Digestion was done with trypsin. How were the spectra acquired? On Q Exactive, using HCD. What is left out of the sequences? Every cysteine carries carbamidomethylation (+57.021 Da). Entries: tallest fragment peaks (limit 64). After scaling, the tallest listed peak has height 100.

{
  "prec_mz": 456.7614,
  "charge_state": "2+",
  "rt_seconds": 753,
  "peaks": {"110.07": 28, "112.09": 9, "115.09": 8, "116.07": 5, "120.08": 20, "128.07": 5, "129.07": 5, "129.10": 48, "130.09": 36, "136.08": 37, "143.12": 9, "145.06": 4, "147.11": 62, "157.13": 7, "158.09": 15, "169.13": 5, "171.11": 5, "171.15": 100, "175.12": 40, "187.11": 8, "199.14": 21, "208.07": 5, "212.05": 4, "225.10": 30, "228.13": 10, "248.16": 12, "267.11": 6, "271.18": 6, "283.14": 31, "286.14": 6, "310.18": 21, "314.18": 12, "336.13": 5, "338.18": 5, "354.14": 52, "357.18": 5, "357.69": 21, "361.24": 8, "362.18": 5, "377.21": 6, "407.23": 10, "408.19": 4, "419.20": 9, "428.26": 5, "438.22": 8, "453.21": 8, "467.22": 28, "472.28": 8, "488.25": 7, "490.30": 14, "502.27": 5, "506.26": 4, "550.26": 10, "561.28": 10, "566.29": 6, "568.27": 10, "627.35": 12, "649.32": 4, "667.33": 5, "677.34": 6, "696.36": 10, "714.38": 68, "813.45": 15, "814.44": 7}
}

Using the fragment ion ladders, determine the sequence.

The precursor at m/z 456.7614 with charge 2+ has a neutral mass of 911.508 Da.

y series, read from the C-terminus, starting from water plus a proton (19.018):
y1 147.11: +128.09 = K
y2 248.16: +101.05 = T
y3 361.24: +113.08 = L/I
y5 627.35: +266.11 = a gap consistent with E + H
y6 714.38: +87.03 = S
y7 813.45: +99.07 = V
What is left from the last y ion to MH+: 99.07 = V

Together the steps give VVS(266.11 Da)LTK, with each open stretch written as its mass. Read L as L or I.

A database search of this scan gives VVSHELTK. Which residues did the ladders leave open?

- HE: calculated 266.102, observed 266.11
The whole peptide comes to 911.508 Da, against 911.508 measured.

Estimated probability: 99%
Peak labels:
  110.07 Imm-H
  129.10 y1-H2O
  130.09 y1-NH3
  147.11 y1
  171.15 a2
  187.11 int VS
  199.14 b2
  225.10 int SH
  248.16 y2
  267.11 int HE
  314.18 y5++
  336.13 int SHE-H2O
  354.14 int SHE
  357.69 y6++
  361.24 y3
  407.23 y7++
  453.21 int VSHE
  467.22 int SHEL
  472.28 y4-H2O
  627.35 y5
  696.36 y6-H2O
  714.38 y6
  813.45 y7